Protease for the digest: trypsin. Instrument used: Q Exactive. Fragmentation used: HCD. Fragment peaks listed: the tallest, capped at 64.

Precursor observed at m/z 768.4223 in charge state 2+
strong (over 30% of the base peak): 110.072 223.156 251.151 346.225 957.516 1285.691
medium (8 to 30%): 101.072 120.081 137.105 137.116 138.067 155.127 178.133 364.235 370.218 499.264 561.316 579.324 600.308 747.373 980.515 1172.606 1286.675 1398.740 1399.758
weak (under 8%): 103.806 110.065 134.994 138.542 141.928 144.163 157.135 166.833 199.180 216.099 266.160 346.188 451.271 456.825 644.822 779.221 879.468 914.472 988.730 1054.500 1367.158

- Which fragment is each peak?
  - 155.127: y1
- 370.218: y3
- 499.264: y4
- 600.308: y5
- 747.373: y6
- 957.516: y8
- 1172.606: y10
- 1285.691: y11
- 251.151: b2
- 364.235: b3
- 451.271: b4
- 579.324: b5
- 137.116: y1-H2O
- 266.160: y2-NH3
- 346.225: b3-H2O
- 561.316: b5-H2O
- 223.156: a2
- 216.099: internal SQ
- 101.072: immonium Q
- 110.072: immonium H
- 120.081: immonium F

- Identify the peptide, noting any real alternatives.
  HLLSQPLFTESQK[Label:13C(6)15N(2)]
Confidence: very strong, 99%